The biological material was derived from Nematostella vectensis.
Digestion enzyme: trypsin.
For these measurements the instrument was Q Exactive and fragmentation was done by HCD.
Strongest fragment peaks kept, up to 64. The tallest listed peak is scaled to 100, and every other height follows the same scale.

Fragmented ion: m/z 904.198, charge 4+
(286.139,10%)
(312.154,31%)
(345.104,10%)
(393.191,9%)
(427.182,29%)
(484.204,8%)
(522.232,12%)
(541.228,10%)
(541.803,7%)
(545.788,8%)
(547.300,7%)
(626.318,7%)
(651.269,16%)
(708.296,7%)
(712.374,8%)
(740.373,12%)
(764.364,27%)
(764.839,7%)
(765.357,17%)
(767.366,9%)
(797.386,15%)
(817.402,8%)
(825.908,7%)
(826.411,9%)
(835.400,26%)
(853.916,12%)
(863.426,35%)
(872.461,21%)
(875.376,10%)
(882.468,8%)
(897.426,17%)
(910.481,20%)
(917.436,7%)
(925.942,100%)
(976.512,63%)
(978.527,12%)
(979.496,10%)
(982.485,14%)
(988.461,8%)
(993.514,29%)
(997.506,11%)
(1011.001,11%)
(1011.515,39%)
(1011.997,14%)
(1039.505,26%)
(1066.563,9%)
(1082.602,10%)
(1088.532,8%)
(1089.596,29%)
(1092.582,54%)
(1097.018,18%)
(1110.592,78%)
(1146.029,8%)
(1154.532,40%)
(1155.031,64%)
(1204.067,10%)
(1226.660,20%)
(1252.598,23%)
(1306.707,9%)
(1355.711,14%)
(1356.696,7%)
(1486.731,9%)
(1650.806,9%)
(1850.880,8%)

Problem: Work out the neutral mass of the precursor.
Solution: 3612.763 Da, obtained as 4 × (m/z − 1.00728).

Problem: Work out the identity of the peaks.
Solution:
- b3, 286.139
- internal PVD, 312.154
- internal DDGG, 345.104
- y3, 393.191
- internal PVDD, 427.182
- internal PVDDG, 484.204
- y4, 522.232
- internal PVDDGG, 541.228
- y5, 651.269
- a7, 712.374
- b7, 740.373
- y6, 764.364
- b8, 797.386
- b17++, 825.908
- b17++ 13C, 826.411
- y23+++, 835.400
- y14++, 853.916
- y7, 863.426
- y15++, 897.426
- b9, 910.481
- y16-NH3++, 917.436
- y16++, 925.942
- y8, 976.512
- y17++, 982.485
- b10-H2O, 993.514
- y18++, 1011.001
- b10, 1011.515
- y19++, 1039.505
- a11, 1082.602
- y9, 1089.596
- b11-H2O, 1092.582
- y20++, 1097.018
- b11, 1110.592
- y21-NH3++, 1146.029
- y21++, 1154.532
- y21++ 13C, 1155.031
- y22++, 1204.067
- y10, 1226.660
- y23++, 1252.598
- b13, 1306.707
- y11, 1355.711
- y12, 1486.731
- b17, 1650.806
- y16, 1850.880

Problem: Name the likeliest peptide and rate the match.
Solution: {"LGDLGFHGITVPVDDGGIGSGYMEHIIVLEEMSR": "99%"}

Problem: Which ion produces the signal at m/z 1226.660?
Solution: Peak m/z 1226.660 -> y10: the last 10 residues (HIIVLEEMSR), charge 1+.

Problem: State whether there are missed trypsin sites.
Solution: It has none.

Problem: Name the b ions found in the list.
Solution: b3, b7, b8, b9, b10, b11, b13 and b17.

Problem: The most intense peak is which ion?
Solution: m/z 925.942: y16++, the last 16 residues (GSGYMEHIIVLEEMSR), charge 2+.